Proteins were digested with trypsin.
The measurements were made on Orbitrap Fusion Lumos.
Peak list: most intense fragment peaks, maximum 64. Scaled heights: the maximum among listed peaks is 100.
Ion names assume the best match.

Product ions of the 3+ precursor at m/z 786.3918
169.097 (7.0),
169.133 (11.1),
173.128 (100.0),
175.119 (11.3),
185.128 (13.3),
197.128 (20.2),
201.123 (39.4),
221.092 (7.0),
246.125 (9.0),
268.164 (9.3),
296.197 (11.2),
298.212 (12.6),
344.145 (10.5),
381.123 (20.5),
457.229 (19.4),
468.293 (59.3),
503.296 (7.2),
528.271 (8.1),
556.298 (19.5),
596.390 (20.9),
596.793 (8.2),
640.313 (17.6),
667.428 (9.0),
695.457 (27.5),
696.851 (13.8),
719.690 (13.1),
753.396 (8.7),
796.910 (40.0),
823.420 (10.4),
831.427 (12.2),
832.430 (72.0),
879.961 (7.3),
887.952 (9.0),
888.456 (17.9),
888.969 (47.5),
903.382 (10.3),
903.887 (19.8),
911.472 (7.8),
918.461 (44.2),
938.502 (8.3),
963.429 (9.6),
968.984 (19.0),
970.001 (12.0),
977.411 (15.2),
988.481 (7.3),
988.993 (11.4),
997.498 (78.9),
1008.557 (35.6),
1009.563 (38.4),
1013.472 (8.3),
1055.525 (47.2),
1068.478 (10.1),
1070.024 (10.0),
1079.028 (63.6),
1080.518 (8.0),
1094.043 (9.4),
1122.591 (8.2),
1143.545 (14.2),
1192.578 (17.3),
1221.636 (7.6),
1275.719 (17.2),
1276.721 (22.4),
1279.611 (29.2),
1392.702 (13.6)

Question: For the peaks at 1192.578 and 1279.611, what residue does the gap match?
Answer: The spacing of 87.033 matches serine (S), whose residue mass is 87.032.

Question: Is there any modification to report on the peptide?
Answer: Yes, the peptide bears carbamidomethylation on C5.

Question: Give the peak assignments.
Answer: y1 +R at 175.119; y5 at 503.296; y8 +AQE at 831.427; y9 +S at 918.461; y10 +H at 1055.525; y10(2+) at 528.271; y11 +H at 1192.578; y11(2+) at 596.793; y12 +S at 1279.611; y12(2+) at 640.313; y13 +L at 1392.702; y13(2+) at 696.851; y14(2+) +L at 753.396; y15(2+) +S at 796.910; y16(2+) +A at 832.430; y17(2+) +L at 888.969; y18(2+) +C(cam) at 968.984; y19(2+) +G at 997.498; y20(2+) +Y at 1079.028; y20(3+) at 719.690; b2 +SL at 201.123; y16-H2O(2+) at 823.420; y17-H2O(2+) at 879.961; y19-H2O(2+) at 988.481; y19-NH3(2+) at 988.993; y20-H2O(2+) at 1070.024; a2 at 173.128; internal LA at 185.128; internal YG at 221.092; internal YGC(cam) at 381.123

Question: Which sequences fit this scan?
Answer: SLYGC(cam)LASLLSHHSAQELAGSR - 99%